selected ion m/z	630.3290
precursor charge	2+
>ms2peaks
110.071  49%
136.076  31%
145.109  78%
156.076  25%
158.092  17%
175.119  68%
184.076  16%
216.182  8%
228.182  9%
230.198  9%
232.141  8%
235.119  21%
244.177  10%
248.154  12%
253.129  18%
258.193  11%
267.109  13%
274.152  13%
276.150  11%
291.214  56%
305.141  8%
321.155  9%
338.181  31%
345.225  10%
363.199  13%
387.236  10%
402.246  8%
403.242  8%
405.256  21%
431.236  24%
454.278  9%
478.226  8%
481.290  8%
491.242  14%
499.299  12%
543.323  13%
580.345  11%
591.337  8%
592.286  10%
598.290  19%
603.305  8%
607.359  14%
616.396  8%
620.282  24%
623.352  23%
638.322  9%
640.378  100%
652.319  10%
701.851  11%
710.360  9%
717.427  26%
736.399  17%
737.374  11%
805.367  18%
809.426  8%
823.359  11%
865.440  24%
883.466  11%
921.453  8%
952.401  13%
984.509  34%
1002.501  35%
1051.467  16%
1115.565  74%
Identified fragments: 175.12 [y1] | 345.23 [y3] | 543.32 [y5] | 640.38 [y6] | 883.47 [y8] | 984.51 [y9] | 276.15 [b1] | 491.24 [b3] | 620.28 [b4] | 158.09 [y1-NH3] | 623.35 [y6-NH3] | 248.15 [a1] | 592.29 [a4] | 145.11 [whole tag]
First choice: [iTRAQ4plex]-MTNEPPTGLR 99%
PTMs: an iTRAQ 4-plex tag on the N-terminus
Formula: C50[13C]3H90N15[15N]O17S
Monoisotopic mass: 1258.6462 Da
Intensity explained: 34%
Source protein: Dynein axonemal heavy chain 12 (Dnah12, Q3V0Q1)
Observed mass: 1258.643 Da

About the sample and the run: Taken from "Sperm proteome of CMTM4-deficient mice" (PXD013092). The origin of the sample is Mus musculus. Experimental condition: material: sperm; itraq mix: Cmtm4 knockout and wild type. Digestion of the proteins employed trypsin. Data acquired on Q Exactive.